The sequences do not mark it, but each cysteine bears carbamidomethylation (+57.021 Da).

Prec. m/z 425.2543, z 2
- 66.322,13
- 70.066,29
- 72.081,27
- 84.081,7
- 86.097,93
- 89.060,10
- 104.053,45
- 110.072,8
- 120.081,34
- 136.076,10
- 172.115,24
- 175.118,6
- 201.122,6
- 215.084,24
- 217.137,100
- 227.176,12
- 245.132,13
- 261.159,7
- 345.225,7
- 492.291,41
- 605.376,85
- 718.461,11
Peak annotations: 175.118 = y1 | 345.225 = y3 | 492.291 = y4 | 605.376 = y5 | 718.461 = y6 | 245.132 = b2 | 217.137 = a2 | 227.176 = internal-LL | 261.159 = internal-LF | 86.097 = imm(L/I) | 104.053 = imm(M) | 120.081 = imm(F)
Best hit: MLLFLGR
Posterior probability: 0.99
Chemical formula: C40H68N10O8S | Matched intensity: 74% | Cleavages seen: 5 of 6 | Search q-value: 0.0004 | Measured neutral mass: 848.494 Da | Residues the ladder does not order: L5-G6

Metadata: Proteolytic enzyme: trypsin. The data come from Q Exactive Plus.